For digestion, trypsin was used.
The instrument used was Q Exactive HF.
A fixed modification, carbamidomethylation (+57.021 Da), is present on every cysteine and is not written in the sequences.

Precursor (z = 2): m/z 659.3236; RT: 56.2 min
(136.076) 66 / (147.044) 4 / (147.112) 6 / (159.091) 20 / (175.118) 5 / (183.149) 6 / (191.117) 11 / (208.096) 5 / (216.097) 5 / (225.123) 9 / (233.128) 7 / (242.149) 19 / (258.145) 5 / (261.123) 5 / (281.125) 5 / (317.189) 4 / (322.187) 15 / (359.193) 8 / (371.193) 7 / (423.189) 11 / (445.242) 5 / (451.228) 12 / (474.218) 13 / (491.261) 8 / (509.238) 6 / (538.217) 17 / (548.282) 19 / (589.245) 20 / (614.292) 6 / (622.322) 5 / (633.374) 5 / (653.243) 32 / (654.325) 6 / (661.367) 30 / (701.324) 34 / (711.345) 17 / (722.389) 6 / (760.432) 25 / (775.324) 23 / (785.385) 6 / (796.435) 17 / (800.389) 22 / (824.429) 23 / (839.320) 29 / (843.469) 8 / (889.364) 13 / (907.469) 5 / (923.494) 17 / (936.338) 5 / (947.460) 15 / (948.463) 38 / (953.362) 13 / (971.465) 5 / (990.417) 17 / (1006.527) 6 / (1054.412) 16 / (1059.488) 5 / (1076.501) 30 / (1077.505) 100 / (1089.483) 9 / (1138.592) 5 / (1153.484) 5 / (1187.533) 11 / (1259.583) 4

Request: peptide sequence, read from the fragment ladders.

From precursor m/z 659.3236 and charge 2+, the neutral mass comes to 1316.633 Da.

y ladder from the C-terminus, baseline water + proton = 19.018:
y1 175.118: +156.100 = R
y2 322.187: +147.069 = F
y3 451.228: +129.041 = E
y4 614.292: +163.064 = Y
y5 701.324: +87.032 = S
y6 800.389: +99.065 = V
y7 947.460: +147.071 = F
y8 1076.501: +129.041 = E
Gap from the last y ion to MH+: 241.14 = a gap consistent with L/I + Q

From a start of one proton (1.007), the b ions read from the N-terminal end:
b2 242.149: +241.142 = a gap consistent with L/I + Q
b3 371.193: +129.044 = E

Putting the steps together: <241.142>EFVSYEFR. This is not a full sequence.

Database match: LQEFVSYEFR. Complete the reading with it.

241.142 = LQ (calculated 241.143)
The whole peptide comes to 1316.640 Da, against 1316.633 measured.

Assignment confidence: confident
Peak annotations:
m/z 175.118: y1+
m/z 322.187: y2+
m/z 451.228: y3+
m/z 614.292: y4+
m/z 701.324: y5+
m/z 800.389: y6+
m/z 947.460: y7+
m/z 1076.501: y8+
m/z 242.149: b2+
m/z 371.193: b3+
m/z 1187.533: y9-NH3+
m/z 225.123: b2-NH3+
m/z 136.076: imm. Y